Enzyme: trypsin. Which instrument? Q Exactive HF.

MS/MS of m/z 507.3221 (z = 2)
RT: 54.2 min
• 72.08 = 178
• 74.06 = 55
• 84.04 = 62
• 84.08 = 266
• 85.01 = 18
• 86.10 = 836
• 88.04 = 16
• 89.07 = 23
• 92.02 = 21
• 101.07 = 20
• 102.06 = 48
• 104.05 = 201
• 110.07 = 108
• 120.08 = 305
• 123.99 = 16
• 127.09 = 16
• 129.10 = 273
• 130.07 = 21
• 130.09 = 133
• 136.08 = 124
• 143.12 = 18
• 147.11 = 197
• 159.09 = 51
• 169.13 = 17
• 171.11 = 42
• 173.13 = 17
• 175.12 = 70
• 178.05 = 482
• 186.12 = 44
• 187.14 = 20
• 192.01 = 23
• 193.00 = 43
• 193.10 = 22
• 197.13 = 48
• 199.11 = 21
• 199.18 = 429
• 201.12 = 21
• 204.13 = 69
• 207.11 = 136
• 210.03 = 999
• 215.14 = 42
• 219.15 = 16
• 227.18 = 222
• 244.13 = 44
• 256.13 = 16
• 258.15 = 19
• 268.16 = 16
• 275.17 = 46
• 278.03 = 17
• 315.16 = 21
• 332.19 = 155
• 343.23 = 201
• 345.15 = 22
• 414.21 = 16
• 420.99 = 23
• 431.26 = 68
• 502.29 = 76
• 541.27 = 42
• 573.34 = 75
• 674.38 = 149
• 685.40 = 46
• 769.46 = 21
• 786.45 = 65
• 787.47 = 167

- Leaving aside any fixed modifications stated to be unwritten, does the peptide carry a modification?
  No.

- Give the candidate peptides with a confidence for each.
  {"LLLTAAVGAGK": "99%"}

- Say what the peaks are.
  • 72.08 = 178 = immonium V
• 74.06 = 55 = immonium T
• 84.04 = 62 = none
• 84.08 = 266 = immonium K-NH3
• 85.01 = 18 = none
• 86.10 = 836 = immonium L/I
• 88.04 = 16 = none
• 89.07 = 23 = none
• 92.02 = 21 = none
• 101.07 = 20 = none
• 102.06 = 48 = none
• 104.05 = 201 = none
• 110.07 = 108 = none
• 120.08 = 305 = none
• 123.99 = 16 = none
• 127.09 = 16 = none
• 129.10 = 273 = y1-H2O
• 130.07 = 21 = none
• 130.09 = 133 = y1-NH3
• 136.08 = 124 = none
• 143.12 = 18 = int AV-CO
• 147.11 = 197 = y1
• 159.09 = 51 = none
• 169.13 = 17 = none
• 171.11 = 42 = int AV
• 173.13 = 17 = none
• 175.12 = 70 = none
• 178.05 = 482 = none
• 186.12 = 44 = y2-H2O
• 187.14 = 20 = int LT-CO
• 192.01 = 23 = none
• 193.00 = 43 = none
• 193.10 = 22 = none
• 197.13 = 48 = int LT-H2O
• 199.11 = 21 = none
• 199.18 = 429 = a2
• 201.12 = 21 = none
• 204.13 = 69 = y2
• 207.11 = 136 = none
• 210.03 = 999 = none
• 215.14 = 42 = int LT
• 219.15 = 16 = none
• 227.18 = 222 = b2
• 244.13 = 44 = int TAA
• 256.13 = 16 = none
• 258.15 = 19 = y3-NH3
• 268.16 = 16 = none
• 275.17 = 46 = y3
• 278.03 = 17 = none
• 315.16 = 21 = y4-NH3
• 332.19 = 155 = y4
• 343.23 = 201 = none
• 345.15 = 22 = none
• 414.21 = 16 = none
• 420.99 = 23 = none
• 431.26 = 68 = y5
• 502.29 = 76 = y6
• 541.27 = 42 = none
• 573.34 = 75 = y7
• 674.38 = 149 = y8
• 685.40 = 46 = none
• 769.46 = 21 = y9-H2O
• 786.45 = 65 = none
• 787.47 = 167 = y9

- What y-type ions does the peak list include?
  y1, y2, y3, y4, y5, y6, y7, y8 and y9.

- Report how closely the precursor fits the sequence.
  We calculate m/z 507.3213, so the error is +1.5 ppm.